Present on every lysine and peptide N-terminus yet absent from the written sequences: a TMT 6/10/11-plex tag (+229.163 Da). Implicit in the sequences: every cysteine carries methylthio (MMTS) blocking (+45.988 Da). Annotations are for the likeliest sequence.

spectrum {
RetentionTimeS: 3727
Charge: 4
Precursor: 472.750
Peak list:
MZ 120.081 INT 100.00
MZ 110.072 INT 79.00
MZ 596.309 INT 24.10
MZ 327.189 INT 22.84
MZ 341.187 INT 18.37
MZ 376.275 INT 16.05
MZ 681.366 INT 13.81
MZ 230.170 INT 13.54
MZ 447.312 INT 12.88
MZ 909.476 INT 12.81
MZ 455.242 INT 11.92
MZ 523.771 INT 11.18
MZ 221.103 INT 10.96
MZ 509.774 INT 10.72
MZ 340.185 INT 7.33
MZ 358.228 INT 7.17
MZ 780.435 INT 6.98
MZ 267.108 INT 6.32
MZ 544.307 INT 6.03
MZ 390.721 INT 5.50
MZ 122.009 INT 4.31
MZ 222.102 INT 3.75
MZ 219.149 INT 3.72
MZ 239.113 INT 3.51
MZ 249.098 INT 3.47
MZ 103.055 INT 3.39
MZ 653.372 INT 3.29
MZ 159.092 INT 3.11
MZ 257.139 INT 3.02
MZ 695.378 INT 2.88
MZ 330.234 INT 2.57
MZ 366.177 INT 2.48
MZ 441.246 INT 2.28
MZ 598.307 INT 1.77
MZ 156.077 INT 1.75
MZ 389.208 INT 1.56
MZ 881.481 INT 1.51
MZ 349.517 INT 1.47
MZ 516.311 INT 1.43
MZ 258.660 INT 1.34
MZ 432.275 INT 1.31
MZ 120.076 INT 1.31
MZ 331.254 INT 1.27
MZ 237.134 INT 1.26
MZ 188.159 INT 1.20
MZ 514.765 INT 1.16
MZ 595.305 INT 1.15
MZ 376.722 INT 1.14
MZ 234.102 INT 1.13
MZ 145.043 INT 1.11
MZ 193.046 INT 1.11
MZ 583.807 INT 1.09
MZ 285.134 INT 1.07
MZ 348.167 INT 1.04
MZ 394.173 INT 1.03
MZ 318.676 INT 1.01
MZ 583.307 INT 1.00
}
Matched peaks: 110.072 [Imm-H], 120.081 [Imm-F], 159.092 [Imm-W], 230.170 [cleaved tag], 237.134 [internal HV], 239.113 [internal EH-CO], 249.098 [internal EH-H2O], 257.139 [internal HF-CO], 267.108 [internal EH], 285.134 [internal HF], 330.234 [a1], 341.187 [b3^2+], 348.167 [internal HVE-H2O], 349.517 [b6^3+], 358.228 [b1], 366.177 [internal HVE], 376.275 [y1], 390.721 [b4^2+], 447.312 [y2], 455.242 [b5^2+], 514.765 [b6-H2O^2+], 516.311 [a2], 523.771 [b6^2+], 544.307 [b2], 595.305 [y8-H2O^2+], 596.309 [y3], 653.372 [a3], 681.366 [b3], 695.378 [y4], 780.435 [b4], 881.481 [a5], 909.476 [b5]
First choice: QWHVEHFVCAK
Probability: 99%
PTMs: only the fixed ones
Molecular formula: C81[13C]8H132N20[15N]2O19S2
Calculated mass: 1886.9690 Da
Bond coverage: 10 of 10
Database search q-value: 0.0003
Precursor neutral mass: 1886.971 Da

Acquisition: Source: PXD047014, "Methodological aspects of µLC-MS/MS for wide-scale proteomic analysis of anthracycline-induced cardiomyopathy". The sample material stems from Oryctolagus cuniculus. Protein cleavage by trypsin. Instrument: Q Exactive; fragmentation: HCD.